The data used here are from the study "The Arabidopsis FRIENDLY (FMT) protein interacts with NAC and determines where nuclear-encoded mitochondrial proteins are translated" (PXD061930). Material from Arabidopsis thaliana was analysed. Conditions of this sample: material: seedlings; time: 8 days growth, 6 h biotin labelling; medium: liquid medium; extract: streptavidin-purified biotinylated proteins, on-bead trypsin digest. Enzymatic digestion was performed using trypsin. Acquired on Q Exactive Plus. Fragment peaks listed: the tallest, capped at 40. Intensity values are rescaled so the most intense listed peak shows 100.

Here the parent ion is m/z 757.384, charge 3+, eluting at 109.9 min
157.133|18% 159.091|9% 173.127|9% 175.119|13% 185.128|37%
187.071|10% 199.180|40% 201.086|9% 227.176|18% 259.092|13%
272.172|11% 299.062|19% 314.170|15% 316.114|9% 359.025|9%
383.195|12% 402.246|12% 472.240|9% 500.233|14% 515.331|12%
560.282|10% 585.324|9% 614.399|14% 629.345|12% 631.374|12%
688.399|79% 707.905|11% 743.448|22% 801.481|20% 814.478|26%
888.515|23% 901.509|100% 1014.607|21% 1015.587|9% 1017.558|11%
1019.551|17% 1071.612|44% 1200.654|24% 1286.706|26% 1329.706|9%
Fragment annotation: 631.374 = y6; 688.399 = y7 +G; 801.481 = y8 +L; 888.515 = y9 +S; 1017.558 = y10 +E; 227.176 = b2 +II; 629.345 = b6; 199.180 = a2; 316.114 = int GEE
Proposed peptide: IISSEVYTSSGEESLGGNSLLK
Confidence in the match: 0.90
Theoretical neutral mass: 2269.1325 Da; Matched intensity: 28%; Bond coverage: 7 of 21; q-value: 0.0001; Observed mass: 2269.130 Da
Probably co-isolated: LAEEGISAEVINLR [z=2] - 175.119 = y1; 185.128 = b2; 314.170 = b3; 402.246 = y3; 500.233 = b5; 515.331 = y4; 614.399 = y5; 814.478 = y7; 901.509 = y8; 1071.612 = y10; 1200.654 = y11; 1329.706 = y12